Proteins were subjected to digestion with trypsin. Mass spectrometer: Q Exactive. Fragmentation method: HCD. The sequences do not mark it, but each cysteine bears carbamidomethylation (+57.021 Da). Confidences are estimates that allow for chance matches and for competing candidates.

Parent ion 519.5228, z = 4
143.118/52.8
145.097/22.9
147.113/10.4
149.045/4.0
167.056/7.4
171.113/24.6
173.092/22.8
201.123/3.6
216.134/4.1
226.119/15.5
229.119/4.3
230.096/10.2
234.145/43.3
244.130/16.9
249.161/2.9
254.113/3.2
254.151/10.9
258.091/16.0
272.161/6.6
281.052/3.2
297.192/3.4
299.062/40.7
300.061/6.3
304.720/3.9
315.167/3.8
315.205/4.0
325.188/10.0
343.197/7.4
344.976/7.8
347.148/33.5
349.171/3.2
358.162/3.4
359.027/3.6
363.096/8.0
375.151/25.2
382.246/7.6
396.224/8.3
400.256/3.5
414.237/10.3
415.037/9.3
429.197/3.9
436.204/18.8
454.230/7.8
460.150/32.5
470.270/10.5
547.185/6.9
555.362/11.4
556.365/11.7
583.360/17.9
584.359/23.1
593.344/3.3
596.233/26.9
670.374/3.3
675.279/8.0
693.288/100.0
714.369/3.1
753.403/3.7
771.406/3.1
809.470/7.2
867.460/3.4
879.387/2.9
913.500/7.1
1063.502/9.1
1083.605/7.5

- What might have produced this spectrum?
  AVTAAVEELKALSVPCSDSK
Certainty: confident

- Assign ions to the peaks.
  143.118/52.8 a2
145.097/22.9 int TA-CO
147.113/10.4 y1
149.045/4.0 ?
167.056/7.4 ?
171.113/24.6 b2
173.092/22.8 int TA
201.123/3.6 int VT
216.134/4.1 y2-H2O
226.119/15.5 int TAA-H2O
229.119/4.3 int VE
230.096/10.2 int PC-CO
234.145/43.3 y2
244.130/16.9 int TAA
249.161/2.9 ?
254.113/3.2 ?
254.151/10.9 b3-H2O
258.091/16.0 int PC
272.161/6.6 b3
281.052/3.2 ?
297.192/3.4 ?
299.062/40.7 ?
300.061/6.3 ?
304.720/3.9 ?
315.167/3.8 ?
315.205/4.0 a4
325.188/10.0 b4-H2O
343.197/7.4 b4
344.976/7.8 ?
347.148/33.5 y6++
349.171/3.2 y3
358.162/3.4 int VEE
359.027/3.6 ?
363.096/8.0 int CSD
375.151/25.2 ?
382.246/7.6 ?
396.224/8.3 b5-H2O
400.256/3.5 int KALS
414.237/10.3 b5
415.037/9.3 ?
429.197/3.9 int AVEE
436.204/18.8 y4
454.230/7.8 ?
460.150/32.5 int PCSD
470.270/10.5 ?
547.185/6.9 int PCSDS
555.362/11.4 ?
556.365/11.7 ?
583.360/17.9 ?
584.359/23.1 ?
593.344/3.3 ?
596.233/26.9 y5
670.374/3.3 ?
675.279/8.0 y6-H2O
693.288/100.0 y6
714.369/3.1 ?
753.403/3.7 ?
771.406/3.1 ?
809.470/7.2 ?
867.460/3.4 ?
879.387/2.9 y8
913.500/7.1 ?
1063.502/9.1 y10
1083.605/7.5 b11

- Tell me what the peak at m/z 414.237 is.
  The peak at m/z 414.237 is b5: the first 5 residues (AVTAA), charge 1+.